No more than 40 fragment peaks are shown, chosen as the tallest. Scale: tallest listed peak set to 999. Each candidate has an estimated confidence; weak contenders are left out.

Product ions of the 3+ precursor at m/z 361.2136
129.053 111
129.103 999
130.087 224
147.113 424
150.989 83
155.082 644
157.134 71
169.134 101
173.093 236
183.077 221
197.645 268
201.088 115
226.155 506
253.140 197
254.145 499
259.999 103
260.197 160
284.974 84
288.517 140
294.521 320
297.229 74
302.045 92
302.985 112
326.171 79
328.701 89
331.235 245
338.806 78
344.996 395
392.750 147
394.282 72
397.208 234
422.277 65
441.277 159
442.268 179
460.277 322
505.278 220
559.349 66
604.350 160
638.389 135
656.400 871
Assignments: 147.11 = y1 +K | 260.20 = y2 +I | 331.24 = y3 +A | 460.28 = y4 +E | 559.35 = y5 +V | 656.40 = y6 +P | 328.70 = y6(2+) | 392.75 = y7(2+) +K | 441.28 = y8(2+) +P | 294.52 = y8(3+) | 201.09 = b2 +Q[Deamidated]A | 129.10 = y1-18 | 130.09 = y1-17 | 442.27 = y4-18 | 638.39 = y6-18 | 183.08 = b2-18 | 505.28 = b5-18 | 253.14 = b5-18(2+) | 604.35 = b6-18 | 173.09 = a2 | 226.16 = int PK | 326.17 = int PVE | 397.21 = int PVEA | 422.28 = int PKPV
Proposed sequence: Q[Deamidated]APKPVEAIK
Certainty: near certain
Elemental formula: C49H84N12O15 | Monoisotopic mass: 1080.6179 Da | Mass error: +1.0 ppm | Share of listed intensity explained: 69% | Cleavages seen: 8 of 9 | Species: Homo sapiens | Observed mass: 1080.619 Da | Order not fixed by the main ion series: Q1-A2

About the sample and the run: Organism(s): Homo sapiens. The spectra were recorded with HCD fragmentation.